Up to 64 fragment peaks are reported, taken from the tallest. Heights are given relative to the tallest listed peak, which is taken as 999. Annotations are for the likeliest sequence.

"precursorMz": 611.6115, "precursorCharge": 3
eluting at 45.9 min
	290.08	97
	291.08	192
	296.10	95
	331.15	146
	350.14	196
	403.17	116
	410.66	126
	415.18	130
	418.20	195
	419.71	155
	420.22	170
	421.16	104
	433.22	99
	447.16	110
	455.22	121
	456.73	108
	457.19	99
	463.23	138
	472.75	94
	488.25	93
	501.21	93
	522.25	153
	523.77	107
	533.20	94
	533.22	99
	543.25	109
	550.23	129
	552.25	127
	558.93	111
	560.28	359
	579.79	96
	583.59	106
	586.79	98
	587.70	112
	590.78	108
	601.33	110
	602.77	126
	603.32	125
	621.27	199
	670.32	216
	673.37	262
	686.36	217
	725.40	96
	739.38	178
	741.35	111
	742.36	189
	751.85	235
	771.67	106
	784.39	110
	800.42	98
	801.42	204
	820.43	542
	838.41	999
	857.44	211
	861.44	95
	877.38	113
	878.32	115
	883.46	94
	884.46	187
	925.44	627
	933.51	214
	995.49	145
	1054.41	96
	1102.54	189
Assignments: 838.41 (y8+) | 925.44 (y9+) | 751.85 (y14++) | 670.32 (y6+) | 621.27 (int. PAGHEE) | 350.14 (int. YDA) | 419.71 (y8++) | 331.15 (b3+) | 463.23 (y9++) | 741.35 (y7+)
Proposed sequence: SGWYDADLSPAGHEEAK (prob. 90%)
Formula: C80H113N21O29; Mass error: +6.2 ppm; Matched intensity: 28%; Bonds covered: 5 of 16; Organism: Homo sapiens; Peptide ends: one end was not made by the enzyme

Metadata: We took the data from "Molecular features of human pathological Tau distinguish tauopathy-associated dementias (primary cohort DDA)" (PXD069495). This sample is of Homo sapiens origin. The sample: material: cerebral cortex; clinical group: chronic traumatic encephalopathy; extract: sarkosyl-insoluble fraction. Protease for the digest: trypsin. Spectra from timsTOF Pro.